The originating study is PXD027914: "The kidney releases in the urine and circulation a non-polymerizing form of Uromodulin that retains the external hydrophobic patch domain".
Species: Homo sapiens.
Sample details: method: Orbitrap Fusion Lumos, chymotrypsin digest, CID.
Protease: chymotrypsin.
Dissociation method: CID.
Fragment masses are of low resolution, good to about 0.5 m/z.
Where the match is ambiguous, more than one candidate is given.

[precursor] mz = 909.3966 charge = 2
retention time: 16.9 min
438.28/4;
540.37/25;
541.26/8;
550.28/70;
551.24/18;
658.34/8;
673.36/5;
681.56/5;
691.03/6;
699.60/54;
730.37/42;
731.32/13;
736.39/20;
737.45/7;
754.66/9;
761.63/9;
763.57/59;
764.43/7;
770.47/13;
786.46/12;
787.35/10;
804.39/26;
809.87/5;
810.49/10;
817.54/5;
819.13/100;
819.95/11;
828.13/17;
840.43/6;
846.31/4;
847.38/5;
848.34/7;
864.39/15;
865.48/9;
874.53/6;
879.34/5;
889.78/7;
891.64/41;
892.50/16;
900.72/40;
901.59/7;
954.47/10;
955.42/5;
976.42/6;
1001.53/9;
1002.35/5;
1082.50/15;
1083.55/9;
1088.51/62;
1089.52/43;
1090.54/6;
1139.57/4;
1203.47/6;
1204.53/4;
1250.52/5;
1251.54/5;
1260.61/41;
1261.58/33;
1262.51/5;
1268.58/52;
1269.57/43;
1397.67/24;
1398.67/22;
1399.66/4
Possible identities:
1. YEKHGN(deam)SHQGEPRDY - high, 99%
Molecular formula: C77H108N24O28; Calculated mass: 1816.7765 Da; Matched intensity: 77%; Cleavages seen: 12 of 14; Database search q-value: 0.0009; Protein: Keratin, type I cytoskeletal 10 (KRT10, P13645); Protein positions: 182-196; Protein's organism: Homo sapiens; Order taken from the database: P12-R13, D14-Y15
Identified fragments: b14^2 or y14-H2O^2 819.13, y4 550.28, y9 1088.51, y13^2 763.57, y12^2 699.60, b11 1268.58, b11 13C 1269.57, y9 13C 1089.52, b6 730.37, y11 1260.61, prec-H2O^2 900.72, y11 13C 1261.58, b4-H2O 540.37, y12 1397.67, y12 13C 1398.67, y6 736.39, y4 13C 551.24, y14^2 828.13, y7 864.39, b9 1082.50, b6 13C 731.32, b8 954.47, y8 1001.53, b9 13C 1083.55, b13^2 761.63, y7 13C 865.48, y6 13C 737.45, y10 1203.47, b11-H2O 1250.52, y7-NH3 847.38, b7 817.54, b8 13C 955.42, y8 13C 1002.35, y10 13C 1204.53, b10 1139.57